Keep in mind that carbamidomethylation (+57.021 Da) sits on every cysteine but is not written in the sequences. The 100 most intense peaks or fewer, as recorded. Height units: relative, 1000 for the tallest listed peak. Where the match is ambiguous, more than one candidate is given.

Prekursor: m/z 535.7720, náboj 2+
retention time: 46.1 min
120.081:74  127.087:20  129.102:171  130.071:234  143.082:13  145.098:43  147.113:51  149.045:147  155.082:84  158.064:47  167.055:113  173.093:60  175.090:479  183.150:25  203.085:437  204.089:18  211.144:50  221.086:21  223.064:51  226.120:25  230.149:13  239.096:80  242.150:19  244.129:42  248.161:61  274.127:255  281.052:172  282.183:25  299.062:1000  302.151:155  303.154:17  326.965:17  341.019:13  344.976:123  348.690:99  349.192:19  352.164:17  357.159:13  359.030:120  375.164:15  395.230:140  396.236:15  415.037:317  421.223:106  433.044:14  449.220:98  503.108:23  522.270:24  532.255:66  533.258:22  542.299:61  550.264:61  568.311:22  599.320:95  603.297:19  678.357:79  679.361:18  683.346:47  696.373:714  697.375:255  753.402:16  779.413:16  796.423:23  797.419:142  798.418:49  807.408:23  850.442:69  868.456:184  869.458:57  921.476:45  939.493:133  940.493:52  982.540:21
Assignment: MAATPGFFTK, 0.99
Mods: none
Error: +2.6 ppm
Explained intensity: 56%
Bonds covered: 9 of 9
Protein's organism: Brucella abortus
Precursor neutral mass: 1069.529 Da
Residues the ladder does not order: none
Interpreted peaks:
mz,ion
120.08,immonium F
127.09,int. PG-CO
129.10,y1-H2O
143.08,int. AA
145.10,int. AT-CO
147.11,y1
155.08,int. PG
173.09,int. AT
175.09,a2
203.09,b2
204.09,b2 isotope
226.12,int. AAT-H2O
230.15,y2-H2O
244.13,int. AAT
248.16,y2
302.15,int. PGF
303.15,int. PGF isotope
348.69,y6 2+
349.19,y6 2+ isotope
352.16,int. GFF
357.16,b4-H2O
395.23,y3
396.24,y3 isotope
449.22,int. PGFF
542.30,y4
550.26,int. PGFFT
599.32,y5
678.36,y6-H2O
679.36,y6-H2O isotope
696.37,y6
697.38,y6 isotope
779.41,y7-H2O
797.42,y7
798.42,y7 isotope
850.44,y8-H2O
868.46,y8
869.46,y8 isotope
921.48,y9-H2O
939.49,y9
940.49,y9 isotope

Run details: Species of origin: Brucella abortus. Sample conditions: strain: 104-M; material: cells. Proteolysis was carried out with trypsin. What were the spectra measured on? Q Exactive.